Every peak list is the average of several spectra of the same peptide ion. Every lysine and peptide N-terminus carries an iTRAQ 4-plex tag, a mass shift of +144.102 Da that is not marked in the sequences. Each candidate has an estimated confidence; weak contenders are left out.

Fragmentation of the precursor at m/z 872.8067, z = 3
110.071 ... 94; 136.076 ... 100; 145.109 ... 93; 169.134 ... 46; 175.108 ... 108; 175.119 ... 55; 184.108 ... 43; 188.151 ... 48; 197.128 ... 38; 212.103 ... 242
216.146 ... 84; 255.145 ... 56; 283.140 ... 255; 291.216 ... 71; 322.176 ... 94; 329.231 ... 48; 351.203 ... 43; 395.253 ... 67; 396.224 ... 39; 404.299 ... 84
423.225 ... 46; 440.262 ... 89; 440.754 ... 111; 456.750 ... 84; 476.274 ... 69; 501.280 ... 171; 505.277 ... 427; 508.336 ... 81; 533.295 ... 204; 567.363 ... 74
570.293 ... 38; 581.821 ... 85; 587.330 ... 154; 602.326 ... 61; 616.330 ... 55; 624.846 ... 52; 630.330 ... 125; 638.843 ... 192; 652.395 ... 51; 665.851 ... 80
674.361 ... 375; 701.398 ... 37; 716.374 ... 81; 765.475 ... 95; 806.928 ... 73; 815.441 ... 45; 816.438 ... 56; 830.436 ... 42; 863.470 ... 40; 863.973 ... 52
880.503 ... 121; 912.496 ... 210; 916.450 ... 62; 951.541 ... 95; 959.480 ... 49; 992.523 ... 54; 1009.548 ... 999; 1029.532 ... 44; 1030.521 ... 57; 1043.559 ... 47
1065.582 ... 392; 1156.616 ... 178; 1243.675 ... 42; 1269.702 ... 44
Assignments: y(1) at 175.119, y(4) at 440.262, y(5) at 587.330, y(6) at 716.374, y(7) at 815.441, y(8) at 912.496, y(8)^2 at 456.750, y(9) at 1009.548, y(9)^2 at 505.277, y(10) at 1156.616, y(11) at 1269.702, b(2) at 395.253, b(3) at 508.336, b(5) at 652.395, b(6) at 765.475, b(7) at 880.503, b(7)^2 at 440.754, b(8) at 951.541, b(8)^2 at 476.274, b(9) at 1065.582, b(9)^2 at 533.295, b(10)^2 at 581.821, b(11)^2 at 638.843, b(12)^2 at 674.361, y(2)-NH3 at 255.145, y(9)-NH3 at 992.523, b(11)-NH3^2 at 630.330, b(12)-NH3^2 at 665.851, int(PV-CO) at 169.134, int(NP-CO) at 184.108, int(PV) at 197.128, int(NP) at 212.103, int(ANP) at 283.140, int(PNAL) at 396.224, int(PPVE) at 423.225, int(PPVEF) at 570.293, imm H at 110.071, cleaved tag at 145.109
Proposed peptide: LHLSGIDANPNALFPPVEFPAPR (prob. 99%)
Chemical formula: C119[13C]3H186N31[15N]O32; Calculated monoisotopic mass: 2615.3982 Da; Explained intensity: 77%; Bond coverage: 18 of 22

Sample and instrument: The material is from Plasmodium falciparum. Method used for fragmentation: HCD.